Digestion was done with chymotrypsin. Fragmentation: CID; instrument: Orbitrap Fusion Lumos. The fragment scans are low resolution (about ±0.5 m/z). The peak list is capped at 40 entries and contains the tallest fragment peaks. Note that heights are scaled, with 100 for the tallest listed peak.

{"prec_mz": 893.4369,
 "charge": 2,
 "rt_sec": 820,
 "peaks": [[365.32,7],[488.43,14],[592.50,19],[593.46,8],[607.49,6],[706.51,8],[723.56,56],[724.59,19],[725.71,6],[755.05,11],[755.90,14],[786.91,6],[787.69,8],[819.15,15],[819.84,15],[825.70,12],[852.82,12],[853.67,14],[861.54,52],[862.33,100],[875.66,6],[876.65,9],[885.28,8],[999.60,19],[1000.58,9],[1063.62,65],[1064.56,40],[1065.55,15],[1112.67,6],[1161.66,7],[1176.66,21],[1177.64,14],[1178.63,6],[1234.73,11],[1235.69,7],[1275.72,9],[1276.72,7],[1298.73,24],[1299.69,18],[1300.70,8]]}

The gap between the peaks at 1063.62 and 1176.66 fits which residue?
The match is leucine or isoleucine (L/I): gap 113.04, residue mass 113.08.

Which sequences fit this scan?
HNMKVLPGM[Oxidation]HHPIQM, secure

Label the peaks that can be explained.
y9: 1063.62
b6: 723.56
y9 iso1: 1064.56
b11: 1298.73
y10: 1176.66
b5-H2O: 592.50
b6 iso1: 724.59
b11 iso1: 1299.69
b14++: 819.15
y4: 488.43
y10 iso1: 1177.64
b13++: 755.05
y11: 1275.72
b6-NH3: 706.51
b3-H2O: 365.32
b10: 1161.66
y11 iso1: 1276.72
y5-H2O: 607.49

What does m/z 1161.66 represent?
The peak at m/z 1161.66 belongs to b10, i.e. the first 10 residues (HNMKVLPGMH), charge 1+.

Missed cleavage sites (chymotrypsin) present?
There are none.

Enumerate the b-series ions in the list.
b6, b10, b11, b13 and b14.

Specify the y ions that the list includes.
y4, y9, y10 and y11.